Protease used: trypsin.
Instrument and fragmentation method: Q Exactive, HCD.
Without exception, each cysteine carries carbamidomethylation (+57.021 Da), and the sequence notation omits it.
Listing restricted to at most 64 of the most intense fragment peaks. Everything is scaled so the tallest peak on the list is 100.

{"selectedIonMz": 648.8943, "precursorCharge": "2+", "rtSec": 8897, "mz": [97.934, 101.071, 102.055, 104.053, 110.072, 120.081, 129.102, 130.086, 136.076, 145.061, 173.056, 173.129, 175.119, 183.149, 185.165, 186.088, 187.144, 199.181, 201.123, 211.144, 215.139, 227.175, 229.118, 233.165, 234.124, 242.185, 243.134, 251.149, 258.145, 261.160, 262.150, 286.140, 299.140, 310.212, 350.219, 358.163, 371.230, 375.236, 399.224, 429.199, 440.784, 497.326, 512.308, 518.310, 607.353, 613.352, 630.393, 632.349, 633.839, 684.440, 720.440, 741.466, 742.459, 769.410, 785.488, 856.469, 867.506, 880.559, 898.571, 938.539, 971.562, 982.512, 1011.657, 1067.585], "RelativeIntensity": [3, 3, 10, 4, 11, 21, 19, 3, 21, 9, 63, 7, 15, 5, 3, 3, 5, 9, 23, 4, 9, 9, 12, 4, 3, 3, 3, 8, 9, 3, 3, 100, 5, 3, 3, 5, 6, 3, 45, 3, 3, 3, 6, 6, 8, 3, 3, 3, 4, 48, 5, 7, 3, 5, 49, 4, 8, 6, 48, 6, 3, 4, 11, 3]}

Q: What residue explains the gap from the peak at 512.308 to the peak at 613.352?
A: The interval measures 101.044 and matches threonine (T), residue mass 101.048.

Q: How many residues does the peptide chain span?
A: Number of residues: 11.

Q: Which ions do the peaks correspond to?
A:
- y1, 175.12
- y2, 262.15
- y3, 375.24
- y6, 684.44
- y7, 785.49
- y8, 898.57
- y9, 1011.66
- b1, 173.06
- b2, 286.14
- b3, 399.22
- b4, 512.31
- b5, 613.35
- y8-H2O, 880.56
- y8-H2O^2, 440.78
- y9-H2O^2, 497.33
- a1, 145.06
- a2, 258.15
- a3, 371.23
- int. IS-CO, 173.13
- int. PL-CO, 183.15
- int. LT-CO, 187.14
- int. LL-CO, 199.18
- int. IS, 201.12
- int. PL, 211.14
- int. LT, 215.14
- int. LL, 227.18
- int. PLV, 310.21
- imm. E, 102.06

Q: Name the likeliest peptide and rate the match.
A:
1. (carb)-ELLLTPLVISR - 90%

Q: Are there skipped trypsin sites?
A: There are none.